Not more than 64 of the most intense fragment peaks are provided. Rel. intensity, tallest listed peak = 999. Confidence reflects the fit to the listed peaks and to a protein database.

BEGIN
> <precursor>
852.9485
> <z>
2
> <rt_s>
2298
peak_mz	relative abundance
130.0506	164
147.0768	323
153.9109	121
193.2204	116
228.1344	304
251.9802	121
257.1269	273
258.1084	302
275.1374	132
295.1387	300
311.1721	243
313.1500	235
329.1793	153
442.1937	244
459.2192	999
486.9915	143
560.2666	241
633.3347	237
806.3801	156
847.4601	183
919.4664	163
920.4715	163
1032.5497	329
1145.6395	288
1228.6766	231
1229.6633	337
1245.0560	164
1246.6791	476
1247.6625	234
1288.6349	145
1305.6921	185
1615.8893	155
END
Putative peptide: LNTAPDGHLILTPSQQ, 0.99
PTMs: none | Calculated mass: 1703.8842 Da | Cleavages seen: 10 of 15 | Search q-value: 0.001 | Taxon: Homo sapiens | Measured neutral mass: 1703.882 Da | Peptide ends: one end was not made by the enzyme
Ions assigned:
* 130.0506 = y1-NH3
* 147.0768 = y1
* 228.1344 = b2
* 257.1269 = y2-H2O
* 258.1084 = y2-NH3
* 275.1374 = y2
* 295.1387 = PSQ-H2O internal
* 311.1721 = b3-H2O
* 313.1500 = PSQ internal
* 329.1793 = b3
* 442.1937 = y4-NH3
* 459.2192 = y4
* 560.2666 = y5
* 633.3347 = PDGHLI internal
* 806.3801 = b8
* 919.4664 = b9
* 920.4715 = b9 isotope
* 1032.5497 = b10
* 1145.6395 = b11
* 1228.6766 = b12-H2O
* 1229.6633 = b12-NH3
* 1246.6791 = b12
* 1305.6921 = y12

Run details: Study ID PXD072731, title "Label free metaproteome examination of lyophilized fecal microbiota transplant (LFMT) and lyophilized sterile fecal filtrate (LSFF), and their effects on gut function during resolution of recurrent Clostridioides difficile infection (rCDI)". organism=Homo sapiens. The digesting enzyme was trypsin. Setup: Orbitrap Exploris 480, HCD.